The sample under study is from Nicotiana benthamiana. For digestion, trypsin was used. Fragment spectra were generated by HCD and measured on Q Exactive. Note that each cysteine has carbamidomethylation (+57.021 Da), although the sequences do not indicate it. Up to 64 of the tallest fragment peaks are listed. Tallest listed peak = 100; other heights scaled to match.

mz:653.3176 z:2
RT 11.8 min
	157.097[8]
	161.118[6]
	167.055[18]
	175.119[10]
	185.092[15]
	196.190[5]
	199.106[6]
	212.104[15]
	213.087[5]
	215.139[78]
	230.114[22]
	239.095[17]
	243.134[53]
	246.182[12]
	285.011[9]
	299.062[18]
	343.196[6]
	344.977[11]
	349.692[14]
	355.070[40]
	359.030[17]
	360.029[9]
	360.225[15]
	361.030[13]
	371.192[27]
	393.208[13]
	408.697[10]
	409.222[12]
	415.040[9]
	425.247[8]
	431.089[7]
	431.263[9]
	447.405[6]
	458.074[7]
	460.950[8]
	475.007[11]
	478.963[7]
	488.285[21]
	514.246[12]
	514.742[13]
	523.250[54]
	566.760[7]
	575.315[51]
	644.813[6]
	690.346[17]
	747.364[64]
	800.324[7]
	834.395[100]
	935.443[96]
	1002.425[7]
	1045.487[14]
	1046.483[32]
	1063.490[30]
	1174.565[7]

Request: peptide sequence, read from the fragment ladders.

The precursor at m/z 653.3176, charge 2+, has a neutral mass of 1304.621 Da.

y series read C-terminus first; origin at water plus a proton (19.018):
y2 246.182: +227.164 = a gap (could be K + V, in either order)
y3 360.225: +114.043 = N
y4 431.263: +71.038 = A
y5 488.285: +57.022 = G
y6 575.315: +87.030 = S
y7 690.346: +115.031 = D
y8 747.364: +57.018 = G
y9 834.395: +87.031 = S
y10 935.443: +101.048 = T
Remainder from the last y ion to MH+: 370.18 = an unassigned stretch

Reading from the N-terminal end, the b series starts at a proton (1.007):
b2 243.134: +242.127 = a gap (could be E + L/I, or K + N, in either order)
b3 371.192: +128.058 = Q

What the steps support is <242.127>QTSGDSGAN<227.164>; they leave the rest open.

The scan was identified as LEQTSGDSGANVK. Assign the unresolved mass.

The gap of 242.127 is LE, calculated 242.127.
The gap of 227.164 is VK, calculated 227.163.
Total: 1304.621 Da calculated, 1304.621 Da from the precursor.

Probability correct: 0.99
Peak identities: 834.395 = y(9); 935.443 = y(10); 215.139 = a(2); 747.364 = y(8); 523.250 = y(11)-H2O++; 243.134 = b(2); 575.315 = y(6); 1046.483 = y(11)-NH3; 371.192 = b(3); 230.114 = int(QT); 488.285 = y(5); 690.346 = y(7); 360.225 = y(3); 212.104 = int(QT-H2O); 1045.487 = y(11)-H2O; 246.182 = y(2); 408.697 = y(9)-H2O++; 431.263 = y(4); 343.196 = a(3)